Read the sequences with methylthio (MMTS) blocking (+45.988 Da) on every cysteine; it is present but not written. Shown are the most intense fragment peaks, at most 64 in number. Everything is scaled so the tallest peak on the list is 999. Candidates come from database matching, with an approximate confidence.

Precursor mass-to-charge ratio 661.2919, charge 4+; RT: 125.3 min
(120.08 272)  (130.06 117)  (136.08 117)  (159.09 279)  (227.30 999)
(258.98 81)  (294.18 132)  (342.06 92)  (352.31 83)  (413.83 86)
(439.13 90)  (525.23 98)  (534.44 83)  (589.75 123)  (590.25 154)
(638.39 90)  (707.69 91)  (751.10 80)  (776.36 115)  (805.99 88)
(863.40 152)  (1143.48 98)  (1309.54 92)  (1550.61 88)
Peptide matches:
1. DTYHHTFFEMLGNWSFGDYFK	0.90
Modifications: none
Backbone bonds with an ion: 6 of 20
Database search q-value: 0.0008
Neutral mass: 2641.138 Da
Stretches of unproven order: D1-F8, L11-W14, F16-Y19, F20-K21
Peak identities:
(120.08 272)[immonium F]  (130.06 117)[?]  (136.08 117)[immonium Y]  (159.09 279)[immonium W]  (227.30 999)[?]
(258.98 81)[?]  (294.18 132)[y2]  (342.06 92)[?]  (352.31 83)[?]  (413.83 86)[?]
(439.13 90)[?]  (525.23 98)[b8²⁺]  (534.44 83)[?]  (589.75 123)[b9²⁺]  (590.25 154)[b9²⁺ 13C]
(638.39 90)[?]  (707.69 91)[?]  (751.10 80)[?]  (776.36 115)[y6]  (805.99 88)[?]
(863.40 152)[y7]  (1143.48 98)[?]  (1309.54 92)[b10]  (1550.61 88)[?]

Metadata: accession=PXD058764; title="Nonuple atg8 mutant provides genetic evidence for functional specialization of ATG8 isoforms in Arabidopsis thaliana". The analysed material came from Arabidopsis thaliana. Recorded for this sample: strain: Col-0; material: seedlings, 7-day-old; extract: streptavidin pull-down of biotinylated proteins, on-bead trypsin digest. The peptides come from proteins digested with trypsin. Recorded with HCD fragmentation (instrument: Orbitrap Exploris 480).